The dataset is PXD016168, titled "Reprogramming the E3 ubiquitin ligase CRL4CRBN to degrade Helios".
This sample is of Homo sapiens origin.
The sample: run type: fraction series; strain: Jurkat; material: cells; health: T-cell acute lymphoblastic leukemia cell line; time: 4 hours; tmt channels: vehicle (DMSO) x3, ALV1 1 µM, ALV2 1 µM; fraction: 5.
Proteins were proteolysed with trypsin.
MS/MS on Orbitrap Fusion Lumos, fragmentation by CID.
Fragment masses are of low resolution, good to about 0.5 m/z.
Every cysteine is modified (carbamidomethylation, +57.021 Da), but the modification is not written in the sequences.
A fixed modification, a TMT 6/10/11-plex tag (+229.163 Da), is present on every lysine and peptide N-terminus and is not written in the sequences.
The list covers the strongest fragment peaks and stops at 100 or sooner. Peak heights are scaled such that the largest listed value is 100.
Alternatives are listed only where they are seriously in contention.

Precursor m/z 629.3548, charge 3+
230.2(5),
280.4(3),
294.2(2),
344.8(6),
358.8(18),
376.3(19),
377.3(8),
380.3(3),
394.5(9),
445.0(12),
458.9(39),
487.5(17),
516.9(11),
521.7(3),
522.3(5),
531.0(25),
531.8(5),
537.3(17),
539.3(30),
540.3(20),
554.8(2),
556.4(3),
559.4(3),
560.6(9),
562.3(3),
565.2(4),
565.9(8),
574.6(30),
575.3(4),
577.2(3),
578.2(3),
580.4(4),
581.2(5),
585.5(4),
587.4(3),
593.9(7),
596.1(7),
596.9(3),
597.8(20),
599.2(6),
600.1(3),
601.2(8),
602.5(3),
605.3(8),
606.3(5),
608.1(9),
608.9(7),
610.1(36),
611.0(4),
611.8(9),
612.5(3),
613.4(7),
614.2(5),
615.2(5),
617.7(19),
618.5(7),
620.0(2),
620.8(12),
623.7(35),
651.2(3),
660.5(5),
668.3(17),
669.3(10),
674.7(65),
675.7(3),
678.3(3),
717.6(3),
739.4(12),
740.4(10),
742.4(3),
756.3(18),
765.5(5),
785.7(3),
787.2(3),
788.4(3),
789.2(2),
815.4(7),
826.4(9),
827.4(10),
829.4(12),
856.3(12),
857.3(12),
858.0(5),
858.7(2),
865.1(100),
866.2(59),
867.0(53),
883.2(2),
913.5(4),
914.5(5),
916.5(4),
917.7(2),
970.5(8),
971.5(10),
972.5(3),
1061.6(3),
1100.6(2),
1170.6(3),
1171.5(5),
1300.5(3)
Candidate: KEAEGSSAEYK
Match probability: 99%
Competing matches: -
Molecular formula: C74[13C]12H139N16[15N]3O27
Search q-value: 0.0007
Source protein: Nuclear autoantigenic sperm protein (NASP, P49321)
Residues: 626-636
Taxon: Homo sapiens
Termini: one end was not made by the enzyme
Order not fixed by the main ion series: none
What each peak is: y1 (376.3), y2 (539.3), y3 (668.3), y4 (739.4), y5 (826.4), y6 (913.5), y7 (970.5), y9 (1170.6), b1 (587.4), b2^2 (358.8), b3^2 (394.5), b4 (916.5), b4^2 (458.9), b5^2 (487.5), b6^2 (531.0), b7^2 (574.6), b8^2 (610.1), b9^2 (674.7), b10^2 (756.3), a1 (559.4), precursor-H2O^3 (623.7), b4+i (917.7)